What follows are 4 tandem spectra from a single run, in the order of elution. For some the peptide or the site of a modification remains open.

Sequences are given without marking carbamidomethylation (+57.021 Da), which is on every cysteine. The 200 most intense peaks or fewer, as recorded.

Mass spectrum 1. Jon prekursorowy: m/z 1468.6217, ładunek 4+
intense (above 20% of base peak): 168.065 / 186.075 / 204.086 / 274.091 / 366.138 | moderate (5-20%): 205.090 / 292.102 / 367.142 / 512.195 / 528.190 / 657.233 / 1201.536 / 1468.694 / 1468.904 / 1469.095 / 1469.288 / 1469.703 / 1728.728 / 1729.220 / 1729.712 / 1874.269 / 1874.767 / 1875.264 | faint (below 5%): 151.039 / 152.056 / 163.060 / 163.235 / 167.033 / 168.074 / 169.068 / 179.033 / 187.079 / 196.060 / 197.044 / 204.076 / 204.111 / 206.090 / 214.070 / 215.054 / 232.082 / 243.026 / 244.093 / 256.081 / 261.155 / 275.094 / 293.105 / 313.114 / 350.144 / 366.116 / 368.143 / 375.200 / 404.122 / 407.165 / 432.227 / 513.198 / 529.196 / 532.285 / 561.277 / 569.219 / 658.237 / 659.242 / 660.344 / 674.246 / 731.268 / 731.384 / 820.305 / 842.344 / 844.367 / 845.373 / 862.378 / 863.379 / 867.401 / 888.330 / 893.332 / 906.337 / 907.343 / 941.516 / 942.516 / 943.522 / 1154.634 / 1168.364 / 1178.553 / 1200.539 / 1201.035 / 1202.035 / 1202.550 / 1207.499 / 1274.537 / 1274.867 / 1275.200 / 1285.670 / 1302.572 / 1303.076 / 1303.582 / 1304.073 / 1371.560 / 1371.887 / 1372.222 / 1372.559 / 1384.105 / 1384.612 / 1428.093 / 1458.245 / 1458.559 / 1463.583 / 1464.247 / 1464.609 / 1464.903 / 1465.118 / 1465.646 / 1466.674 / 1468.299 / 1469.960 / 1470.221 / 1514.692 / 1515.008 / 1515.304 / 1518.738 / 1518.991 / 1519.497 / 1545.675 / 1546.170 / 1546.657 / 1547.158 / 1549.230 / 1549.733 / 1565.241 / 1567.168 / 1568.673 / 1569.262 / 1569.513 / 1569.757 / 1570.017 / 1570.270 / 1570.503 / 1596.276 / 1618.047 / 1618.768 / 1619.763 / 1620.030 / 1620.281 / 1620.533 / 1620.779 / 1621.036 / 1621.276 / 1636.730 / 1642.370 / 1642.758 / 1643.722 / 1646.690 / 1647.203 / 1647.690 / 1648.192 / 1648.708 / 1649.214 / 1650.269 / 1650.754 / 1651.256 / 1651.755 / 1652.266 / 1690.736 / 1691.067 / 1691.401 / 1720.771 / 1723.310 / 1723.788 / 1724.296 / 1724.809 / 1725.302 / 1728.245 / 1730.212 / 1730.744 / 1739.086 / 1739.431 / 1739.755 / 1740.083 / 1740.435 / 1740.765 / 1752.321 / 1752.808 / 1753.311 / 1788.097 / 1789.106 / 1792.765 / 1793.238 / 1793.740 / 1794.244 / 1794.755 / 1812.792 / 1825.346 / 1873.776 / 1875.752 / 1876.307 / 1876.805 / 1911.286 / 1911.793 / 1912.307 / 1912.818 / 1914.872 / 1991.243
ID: none found

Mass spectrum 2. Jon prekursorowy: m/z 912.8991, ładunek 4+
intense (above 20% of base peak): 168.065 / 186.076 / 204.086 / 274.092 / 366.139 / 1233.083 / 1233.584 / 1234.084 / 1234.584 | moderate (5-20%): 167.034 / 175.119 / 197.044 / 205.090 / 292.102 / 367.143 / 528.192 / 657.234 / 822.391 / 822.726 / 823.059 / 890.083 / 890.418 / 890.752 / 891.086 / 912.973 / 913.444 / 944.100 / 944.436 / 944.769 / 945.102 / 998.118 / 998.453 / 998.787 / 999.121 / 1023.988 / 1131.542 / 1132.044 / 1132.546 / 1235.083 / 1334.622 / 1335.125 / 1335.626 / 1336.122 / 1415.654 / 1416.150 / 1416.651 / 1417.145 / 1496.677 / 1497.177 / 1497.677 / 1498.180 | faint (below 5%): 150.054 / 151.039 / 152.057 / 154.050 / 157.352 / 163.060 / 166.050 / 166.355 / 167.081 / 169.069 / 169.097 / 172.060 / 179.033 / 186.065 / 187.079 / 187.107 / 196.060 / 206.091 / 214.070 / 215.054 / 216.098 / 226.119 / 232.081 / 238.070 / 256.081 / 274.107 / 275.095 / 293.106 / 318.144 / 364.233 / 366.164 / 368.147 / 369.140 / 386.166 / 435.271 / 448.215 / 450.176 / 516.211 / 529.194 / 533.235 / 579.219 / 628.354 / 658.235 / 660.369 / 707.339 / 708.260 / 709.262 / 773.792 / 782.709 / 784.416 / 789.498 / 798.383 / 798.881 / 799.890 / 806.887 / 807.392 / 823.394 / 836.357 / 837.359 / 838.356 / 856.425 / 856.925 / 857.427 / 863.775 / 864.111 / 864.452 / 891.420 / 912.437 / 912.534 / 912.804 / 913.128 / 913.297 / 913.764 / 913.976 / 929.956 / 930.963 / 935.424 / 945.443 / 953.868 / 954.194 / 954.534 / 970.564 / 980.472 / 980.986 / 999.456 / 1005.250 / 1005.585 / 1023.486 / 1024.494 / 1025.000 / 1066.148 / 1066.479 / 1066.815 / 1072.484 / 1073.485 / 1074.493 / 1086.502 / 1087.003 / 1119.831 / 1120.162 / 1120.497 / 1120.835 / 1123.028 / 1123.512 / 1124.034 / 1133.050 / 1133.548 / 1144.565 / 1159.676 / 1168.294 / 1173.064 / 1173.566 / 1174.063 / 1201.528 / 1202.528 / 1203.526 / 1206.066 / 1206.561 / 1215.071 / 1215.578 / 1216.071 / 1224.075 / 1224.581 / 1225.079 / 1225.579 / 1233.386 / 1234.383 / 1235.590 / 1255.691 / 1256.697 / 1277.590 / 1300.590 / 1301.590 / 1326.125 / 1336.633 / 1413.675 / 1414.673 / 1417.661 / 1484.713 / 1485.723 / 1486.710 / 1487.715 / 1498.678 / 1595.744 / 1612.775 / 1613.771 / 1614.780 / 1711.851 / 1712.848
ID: TN(HexNAc3Hex3NeuAc1)STFVQALVEHVKEECDR, high, 90%
Fragment annotation:
| m/z | ion |
|---|---|
| 168.07 | HexNAc-2H2O |
| 169.07 | HexNAc-2H2O M+1 |
| 175.12 | y1 |
| 186.08 | HexNAc-H2O |
| 187.08 | HexNAc-H2O M+1 |
| 204.09 | HexNAc |
| 205.09 | HexNAc M+1 |
| 206.09 | HexNAc M+2 |
| 216.10 | b2 |
| 274.09 | NeuAc-H2O |
| 275.10 | NeuAc-H2O M+1 |
| 292.10 | NeuAc |
| 293.11 | NeuAc M+1 |
| 366.14 | HexHexNAc |
| 367.14 | HexHexNAc M+1 |
| 368.15 | HexHexNAc M+2 |
| 386.17 | b4-H2O |
| 450.18 | y3 |
| 528.19 | Hex2HexNAc |
| 529.19 | Hex2HexNAc M+1 |
| 579.22 | y4 |
| 657.23 | HexHexNAcNeuAc |
| 658.24 | HexHexNAcNeuAc M+1 |
| 708.26 | y5 |
| 709.26 | y5 M+1 |
| 798.38 | y13-NH3(2+) |
| 798.88 | y13-NH3(2+) M+1 |
| 806.89 | y13(2+) |
| 807.39 | y13(2+) M+1 |
| 822.39 | Y1(3+) |
| 822.73 | Y1(3+) M+1 |
| 823.06 | Y1(3+) M+2 |
| 823.39 | Y1(3+) M+3 |
| 836.36 | y6 |
| 837.36 | y6 M+1 |
| 838.36 | y6 M+2 |
| 856.43 | y14(2+) |
| 856.93 | y14(2+) M+1 |
| 857.43 | y14(2+) M+2 |
| 890.08 | Y2(3+) |
| 890.42 | Y2(3+) M+1 |
| 890.75 | Y2(3+) M+2 |
| 891.09 | Y2(3+) M+3 |
| 929.96 | y15(2+) |
| 935.42 | y7 |
| 944.10 | Y3(3+) |
| 944.44 | Y3(3+) M+1 |
| 944.77 | Y3(3+) M+2 |
| 945.10 | Y3(3+) M+3 |
| 998.12 | Y4(3+) |
| 998.45 | Y4(3+) M+1 |
| 998.79 | Y4(3+) M+2 |
| 999.12 | Y4(3+) M+3 |
| 1072.48 | y8 |
| 1073.49 | y8 M+1 |
| 1074.49 | y8 M+2 |
| 1131.54 | Y0(2+) |
| 1132.04 | Y0(2+) M+1 |
| 1132.55 | Y0(2+) M+2 |
| 1133.05 | Y0(2+) M+3 |
| 1201.53 | y9 |
| 1202.53 | y9 M+1 |
| 1203.53 | y9 M+2 |
| 1233.08 | Y1(2+) |
| 1233.58 | Y1(2+) M+1 |
| 1234.08 | Y1(2+) M+2 |
| 1234.58 | Y1(2+) M+3 |
| 1300.59 | y10 |
| 1301.59 | y10 M+1 |
| 1334.62 | Y2(2+) |
| 1335.13 | Y2(2+) M+1 |
| 1335.63 | Y2(2+) M+2 |
| 1336.12 | Y2(2+) M+3 |
| 1413.68 | y11 |
| 1414.67 | y11 M+1 |
| 1415.65 | Y3(2+) |
| 1416.15 | Y3(2+) M+1 |
| 1416.65 | Y3(2+) M+2 |
| 1417.15 | Y3(2+) M+3 |
| 1484.71 | y12 |
| 1485.72 | y12 M+1 |
| 1496.68 | Y4(2+) |
| 1497.18 | Y4(2+) M+1 |
| 1497.68 | Y4(2+) M+2 |
| 1498.18 | Y4(2+) M+3 |
| 1595.74 | y13-NH3 |
| 1612.78 | y13 |
| 1613.77 | y13 M+1 |
| 1614.78 | y13 M+2 |
| 1711.85 | y14 |
| 1712.85 | y14 M+1 |

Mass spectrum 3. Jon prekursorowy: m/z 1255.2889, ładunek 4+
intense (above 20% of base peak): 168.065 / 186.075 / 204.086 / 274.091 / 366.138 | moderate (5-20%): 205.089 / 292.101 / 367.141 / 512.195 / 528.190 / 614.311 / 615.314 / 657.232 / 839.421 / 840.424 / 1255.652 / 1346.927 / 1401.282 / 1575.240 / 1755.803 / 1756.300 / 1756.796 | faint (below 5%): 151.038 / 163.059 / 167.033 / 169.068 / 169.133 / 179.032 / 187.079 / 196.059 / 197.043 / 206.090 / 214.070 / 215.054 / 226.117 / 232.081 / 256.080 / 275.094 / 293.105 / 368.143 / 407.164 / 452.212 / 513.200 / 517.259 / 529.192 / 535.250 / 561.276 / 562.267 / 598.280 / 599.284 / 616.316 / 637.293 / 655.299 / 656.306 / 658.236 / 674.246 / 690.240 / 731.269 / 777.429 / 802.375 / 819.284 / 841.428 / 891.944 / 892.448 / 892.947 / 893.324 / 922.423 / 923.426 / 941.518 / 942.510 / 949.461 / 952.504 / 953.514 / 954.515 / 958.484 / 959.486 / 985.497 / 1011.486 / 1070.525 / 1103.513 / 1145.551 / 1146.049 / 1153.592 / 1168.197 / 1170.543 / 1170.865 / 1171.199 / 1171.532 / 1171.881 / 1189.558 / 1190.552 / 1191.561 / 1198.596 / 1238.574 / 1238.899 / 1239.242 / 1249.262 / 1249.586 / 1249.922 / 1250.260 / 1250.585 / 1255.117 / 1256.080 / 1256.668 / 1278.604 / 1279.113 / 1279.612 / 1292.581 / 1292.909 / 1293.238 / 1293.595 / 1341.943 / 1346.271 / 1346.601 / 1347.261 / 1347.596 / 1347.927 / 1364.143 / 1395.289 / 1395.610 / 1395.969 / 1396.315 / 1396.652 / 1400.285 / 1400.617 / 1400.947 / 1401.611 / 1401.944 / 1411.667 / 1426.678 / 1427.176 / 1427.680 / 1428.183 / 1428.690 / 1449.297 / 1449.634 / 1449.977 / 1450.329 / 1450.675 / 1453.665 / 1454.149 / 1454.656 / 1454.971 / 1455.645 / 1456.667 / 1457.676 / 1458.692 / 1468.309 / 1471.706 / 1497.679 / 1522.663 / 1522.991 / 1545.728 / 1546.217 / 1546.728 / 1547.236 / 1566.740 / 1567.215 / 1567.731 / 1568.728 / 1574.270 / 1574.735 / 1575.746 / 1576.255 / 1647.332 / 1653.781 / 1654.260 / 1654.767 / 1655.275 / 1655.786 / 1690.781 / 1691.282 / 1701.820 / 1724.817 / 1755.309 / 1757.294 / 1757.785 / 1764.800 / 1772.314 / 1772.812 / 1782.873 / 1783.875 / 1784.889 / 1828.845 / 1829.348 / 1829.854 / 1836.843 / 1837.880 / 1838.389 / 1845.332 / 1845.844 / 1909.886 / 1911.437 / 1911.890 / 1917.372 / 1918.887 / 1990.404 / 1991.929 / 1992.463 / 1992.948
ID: none found

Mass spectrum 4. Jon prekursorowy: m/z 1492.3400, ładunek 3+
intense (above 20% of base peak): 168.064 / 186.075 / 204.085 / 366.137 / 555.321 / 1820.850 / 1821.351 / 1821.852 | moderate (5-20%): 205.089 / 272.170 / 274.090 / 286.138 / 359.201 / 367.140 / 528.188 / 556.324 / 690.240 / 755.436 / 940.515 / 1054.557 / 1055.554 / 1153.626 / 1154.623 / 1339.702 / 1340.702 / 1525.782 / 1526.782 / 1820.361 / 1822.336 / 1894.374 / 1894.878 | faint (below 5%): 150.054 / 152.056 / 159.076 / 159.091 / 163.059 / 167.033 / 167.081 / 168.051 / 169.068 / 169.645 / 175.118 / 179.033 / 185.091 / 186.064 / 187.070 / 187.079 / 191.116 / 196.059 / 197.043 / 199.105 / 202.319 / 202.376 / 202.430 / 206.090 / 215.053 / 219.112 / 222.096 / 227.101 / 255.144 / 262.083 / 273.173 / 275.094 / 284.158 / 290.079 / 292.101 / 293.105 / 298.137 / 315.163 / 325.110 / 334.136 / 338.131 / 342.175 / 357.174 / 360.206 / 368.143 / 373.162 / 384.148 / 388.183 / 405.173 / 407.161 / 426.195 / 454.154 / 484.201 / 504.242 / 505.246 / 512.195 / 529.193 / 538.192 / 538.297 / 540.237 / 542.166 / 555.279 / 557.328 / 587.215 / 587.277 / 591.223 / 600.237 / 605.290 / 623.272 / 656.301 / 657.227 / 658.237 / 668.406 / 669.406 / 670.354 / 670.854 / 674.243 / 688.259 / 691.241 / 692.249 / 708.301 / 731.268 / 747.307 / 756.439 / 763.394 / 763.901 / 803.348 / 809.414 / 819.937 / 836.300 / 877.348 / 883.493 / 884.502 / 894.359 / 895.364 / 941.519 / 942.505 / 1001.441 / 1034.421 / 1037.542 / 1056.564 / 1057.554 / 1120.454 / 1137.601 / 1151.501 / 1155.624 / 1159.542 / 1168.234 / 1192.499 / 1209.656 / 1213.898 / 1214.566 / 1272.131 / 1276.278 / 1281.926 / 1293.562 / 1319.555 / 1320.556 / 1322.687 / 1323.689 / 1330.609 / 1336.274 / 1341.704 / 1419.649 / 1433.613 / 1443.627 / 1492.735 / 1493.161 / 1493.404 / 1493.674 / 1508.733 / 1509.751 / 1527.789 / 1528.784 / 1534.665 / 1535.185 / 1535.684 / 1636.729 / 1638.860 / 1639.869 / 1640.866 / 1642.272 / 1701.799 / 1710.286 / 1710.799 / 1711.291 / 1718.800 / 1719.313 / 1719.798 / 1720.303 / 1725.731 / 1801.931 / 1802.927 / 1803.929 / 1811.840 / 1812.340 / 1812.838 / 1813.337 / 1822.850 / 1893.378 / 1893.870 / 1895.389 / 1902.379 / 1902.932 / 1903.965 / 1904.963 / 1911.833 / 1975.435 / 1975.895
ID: DAVAFTCEPEAQNTTYLWWVNGQSLPVSPR carrying about 1038 Da of N-glycan of unsettled composition, high, 90%
Fragment annotation:
| m/z | ion |
|---|---|
| 159.08 | a2 |
| 159.09 | W immonium |
| 167.08 | internal SP-H2O |
| 168.06 | HexNAc-2H2O |
| 169.07 | HexNAc-2H2O M+1 |
| 175.12 | y1 |
| 185.09 | internal SP |
| 186.08 | HexNAc-H2O |
| 187.07 | b2 |
| 187.08 | HexNAc-H2O M+1 |
| 191.12 | internal AF-CO |
| 199.11 | internal EP-CO |
| 204.09 | HexNAc |
| 205.09 | HexNAc M+1 |
| 206.09 | HexNAc M+2 |
| 219.11 | internal AF |
| 227.10 | internal EP |
| 255.14 | y2-NH3 |
| 262.08 | internal TC |
| 272.17 | y2 |
| 273.17 | y2 M+1 |
| 284.16 | internal PVS |
| 286.14 | b3 |
| 290.08 | internal CE |
| 298.14 | internal PEA |
| 342.18 | y3-NH3 |
| 357.17 | b4 |
| 359.20 | y3 |
| 360.21 | y3 M+1 |
| 366.14 | HexHexNAc |
| 367.14 | HexHexNAc M+1 |
| 368.14 | HexHexNAc M+2 |
| 373.16 | internal WW |
| 426.20 | internal PEAQ |
| 504.24 | b5 |
| 505.25 | b5 M+1 |
| 512.20 | HexHexNAcFuc |
| 528.19 | Hex2HexNAc |
| 529.19 | Hex2HexNAc M+1 |
| 538.19 | internal FTCE |
| 538.30 | y5-NH3 |
| 540.24 | internal PEAQN |
| 555.32 | y5 |
| 556.32 | y5 M+1 |
| 557.33 | y5 M+2 |
| 605.29 | b6 |
| 668.41 | y6 |
| 669.41 | y6 M+1 |
| 755.44 | y7 |
| 756.44 | y7 M+1 |
| 763.39 | y13(2+) |
| 763.90 | y13(2+) M+1 |
| 883.49 | y8 |
| 884.50 | y8 M+1 |
| 894.36 | b8 |
| 895.36 | b8 M+1 |
| 940.52 | y9 |
| 941.52 | y9 M+1 |
| 1054.56 | y10 |
| 1055.55 | y10 M+1 |
| 1056.56 | y10 M+2 |
| 1120.45 | b10 |
| 1153.63 | y11 |
| 1154.62 | y11 M+1 |
| 1155.62 | y11 M+2 |
| 1319.56 | b12 |
| 1320.56 | b12 M+1 |
| 1322.69 | y12-NH3 |
| 1323.69 | y12-NH3 M+1 |
| 1339.70 | y12 |
| 1340.70 | y12 M+1 |
| 1341.70 | y12 M+2 |
| 1525.78 | y13 |
| 1526.78 | y13 M+1 |
| 1527.79 | y13 M+2 |
| 1528.78 | y13 M+3 |
| 1638.86 | y14 |
| 1639.87 | y14 M+1 |
| 1640.87 | y14 M+2 |
| 1718.80 | Y0(2+) |
| 1719.31 | Y0(2+) M+1 |
| 1801.93 | y15 |
| 1802.93 | y15 M+1 |
| 1803.93 | y15 M+2 |
| 1893.38 | Y1+Fuc(2+) |
| 1893.87 | Y1+Fuc(2+) M+1 |
| 1894.37 | Y1+Fuc(2+) M+2 |
| 1894.88 | Y1+Fuc(2+) M+3 |
| 1911.83 | b17 |

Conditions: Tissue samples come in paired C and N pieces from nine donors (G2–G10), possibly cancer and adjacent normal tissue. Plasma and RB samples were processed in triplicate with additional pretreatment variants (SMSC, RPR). Enzyme used for proteolysis: trypsin. Fragmentation | HCD.